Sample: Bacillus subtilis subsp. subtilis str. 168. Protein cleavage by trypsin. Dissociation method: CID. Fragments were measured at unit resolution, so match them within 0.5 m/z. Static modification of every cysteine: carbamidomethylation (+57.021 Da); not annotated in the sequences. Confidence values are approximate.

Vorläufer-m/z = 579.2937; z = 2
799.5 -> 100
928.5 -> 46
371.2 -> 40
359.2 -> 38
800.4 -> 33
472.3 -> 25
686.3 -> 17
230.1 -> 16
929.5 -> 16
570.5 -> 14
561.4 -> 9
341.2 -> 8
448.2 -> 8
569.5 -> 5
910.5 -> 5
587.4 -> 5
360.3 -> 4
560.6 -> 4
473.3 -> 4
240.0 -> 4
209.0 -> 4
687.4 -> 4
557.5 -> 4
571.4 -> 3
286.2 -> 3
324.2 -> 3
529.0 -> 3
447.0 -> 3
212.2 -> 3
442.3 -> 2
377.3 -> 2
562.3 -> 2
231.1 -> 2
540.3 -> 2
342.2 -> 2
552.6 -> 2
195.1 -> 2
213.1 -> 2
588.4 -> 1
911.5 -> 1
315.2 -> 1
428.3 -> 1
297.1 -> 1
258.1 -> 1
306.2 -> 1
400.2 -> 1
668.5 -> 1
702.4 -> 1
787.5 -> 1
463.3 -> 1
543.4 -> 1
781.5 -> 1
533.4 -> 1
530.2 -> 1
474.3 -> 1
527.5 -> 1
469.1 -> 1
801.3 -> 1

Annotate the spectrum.
y3 +PVR	371.2
y4 +T	472.3
y5 +D	587.4
y7 +PD	799.5
y8 +E	928.5
y9(2+) +K	529.0
b2 +TK	230.1
b3 +E	359.2
b6 +PDD	686.3
y5-18	569.5
y8-18	910.5
b2-18	212.2
b3-18	341.2
precursor-18(2+)	570.5
b3+i	360.3
y4+i	473.3
y5+i	588.4
b6+i	687.4
y7+i	800.4
y8+i	929.5

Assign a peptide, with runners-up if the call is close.
TKEPDDTPVR
Est. probability: 0.99

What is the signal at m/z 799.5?
Peak m/z 799.5 -> y7: the last 7 residues (PDDTPVR), charge 1+.

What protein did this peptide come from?
DEAD-box ATP-dependent RNA helicase CshA (cshA, P96614), residues 424 to 433.

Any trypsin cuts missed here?
Yes; the enzyme missed 1, after K2.